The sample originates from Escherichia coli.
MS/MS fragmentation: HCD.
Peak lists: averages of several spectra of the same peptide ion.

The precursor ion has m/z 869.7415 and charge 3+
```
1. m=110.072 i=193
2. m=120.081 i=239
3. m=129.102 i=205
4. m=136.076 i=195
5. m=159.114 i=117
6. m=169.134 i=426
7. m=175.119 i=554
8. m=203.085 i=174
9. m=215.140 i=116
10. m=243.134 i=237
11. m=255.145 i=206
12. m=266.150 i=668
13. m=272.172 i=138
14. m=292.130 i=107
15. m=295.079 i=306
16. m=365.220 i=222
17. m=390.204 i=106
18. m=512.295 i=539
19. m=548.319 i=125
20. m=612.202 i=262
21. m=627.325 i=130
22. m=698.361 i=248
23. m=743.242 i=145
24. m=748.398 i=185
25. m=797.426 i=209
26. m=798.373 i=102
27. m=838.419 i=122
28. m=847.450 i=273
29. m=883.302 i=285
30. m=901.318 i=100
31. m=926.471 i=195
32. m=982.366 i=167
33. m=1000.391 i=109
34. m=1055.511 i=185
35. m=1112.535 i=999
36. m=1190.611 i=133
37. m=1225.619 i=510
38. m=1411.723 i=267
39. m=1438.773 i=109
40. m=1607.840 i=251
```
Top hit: M[Oxidation]M[Oxidation]TTDMASVPVSVIGEEVADLSHR (very high, 98%)
Elemental formula: C107H179N29O40S3
Calculated mass: 2606.2026 Da
Share of listed intensity explained: 58%
From protein: Toxin CcdB (ccdB, P62554)
Residues: 63-86
Species: Escherichia coli
Stretches of unproven order: T3-D5, A7-S8, P10-V11, S12-V13, L21-H23
Fragment annotation: 110.072 imm. H, 175.119 y1, 203.085 internal MA, 295.079 b2, 512.295 y4, 612.202 b5, 627.325 y5, 698.361 y6, 743.242 b6, 797.426 y7, 883.302 b8-18, 901.318 b8, 926.471 y8, 982.366 b9-18, 1055.511 y9, 1112.535 y10, 1225.619 y11, 1411.723 y13, 1607.840 y15